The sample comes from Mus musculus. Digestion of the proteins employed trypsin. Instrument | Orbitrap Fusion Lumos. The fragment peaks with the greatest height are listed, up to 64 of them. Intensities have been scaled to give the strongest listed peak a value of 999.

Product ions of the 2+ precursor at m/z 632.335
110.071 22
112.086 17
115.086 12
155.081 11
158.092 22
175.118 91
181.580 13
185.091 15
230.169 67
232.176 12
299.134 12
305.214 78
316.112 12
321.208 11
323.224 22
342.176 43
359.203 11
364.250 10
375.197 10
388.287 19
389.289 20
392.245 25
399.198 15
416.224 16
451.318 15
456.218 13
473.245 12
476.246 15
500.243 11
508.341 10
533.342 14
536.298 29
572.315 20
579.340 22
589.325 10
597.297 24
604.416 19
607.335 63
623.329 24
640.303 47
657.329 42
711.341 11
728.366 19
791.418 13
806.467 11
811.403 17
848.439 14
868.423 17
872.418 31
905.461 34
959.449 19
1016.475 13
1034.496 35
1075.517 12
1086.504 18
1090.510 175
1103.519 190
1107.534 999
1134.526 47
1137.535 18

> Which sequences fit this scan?
[TMTpro]-SGSAPSGGPSR
Conf.: high, 99%

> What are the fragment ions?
[(112.086, "immonium R-NH3"), (158.092, "y1-NH3"), (175.118, "y1"), (299.134, "internal PSGG"), (305.214, "intact tag"), (342.176, "y3-NH3"), (359.203, "y3"), (364.250, "a1"), (392.245, "b1"), (399.198, "y4-NH3"), (416.224, "y4"), (456.218, "y5-NH3"), (473.245, "y5"), (536.298, "b3"), (579.340, "a4"), (589.325, "b4-H2O"), (607.335, "b4"), (623.329, "precursor-H2O(2+)"), (640.303, "y7-NH3"), (657.329, "y7"), (711.341, "y8-NH3"), (728.366, "y8"), (791.418, "b6"), (848.439, "b7"), (872.418, "y10"), (905.461, "b8")]

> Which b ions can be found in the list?
b1, b3, b4, b6, b7 and b8.

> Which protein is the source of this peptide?
Bromodomain-containing protein 3 (Brd3, Q8K2F0), residues 691 to 701.

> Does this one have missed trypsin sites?
None.

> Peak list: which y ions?
y1, y3, y4, y5, y7, y8 and y10.